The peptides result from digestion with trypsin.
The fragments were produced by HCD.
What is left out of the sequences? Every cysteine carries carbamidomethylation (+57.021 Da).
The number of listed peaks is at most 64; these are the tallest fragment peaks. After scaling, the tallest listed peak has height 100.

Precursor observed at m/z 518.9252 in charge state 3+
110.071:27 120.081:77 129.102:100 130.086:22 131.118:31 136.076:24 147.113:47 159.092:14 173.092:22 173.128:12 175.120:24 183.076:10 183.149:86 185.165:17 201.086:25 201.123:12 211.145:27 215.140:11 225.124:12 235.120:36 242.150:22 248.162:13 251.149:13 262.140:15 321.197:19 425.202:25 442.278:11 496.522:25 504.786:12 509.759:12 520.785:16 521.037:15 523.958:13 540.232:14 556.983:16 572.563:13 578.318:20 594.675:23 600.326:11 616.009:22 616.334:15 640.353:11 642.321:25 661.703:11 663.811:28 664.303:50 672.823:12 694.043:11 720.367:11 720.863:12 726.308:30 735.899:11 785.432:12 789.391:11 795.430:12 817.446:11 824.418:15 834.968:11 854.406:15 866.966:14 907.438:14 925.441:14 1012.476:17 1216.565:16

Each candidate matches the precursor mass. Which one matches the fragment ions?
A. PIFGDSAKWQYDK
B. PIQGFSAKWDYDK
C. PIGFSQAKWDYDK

Option B. Ion types: b and y; matched: 5 for A, 11 for B and 9 for C.

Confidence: firm
Ions assigned: 147.113 = y1, 262.140 = y2, 425.202 = y3, 540.232 = y4, 726.308 = y5, 854.406 = y6, 925.441 = y7, 1012.476 = y8, 1216.565 = y10, 672.823 = y11^2, 211.145 = b2, 129.102 = y1-H2O, 130.086 = y1-NH3, 907.438 = y7-H2O, 663.811 = y11-H2O^2, 664.303 = y11-NH3^2, 321.197 = b3-H2O, 183.149 = a2, 242.150 = IQ internal, 120.081 = imm F, 136.076 = imm Y, 159.092 = imm W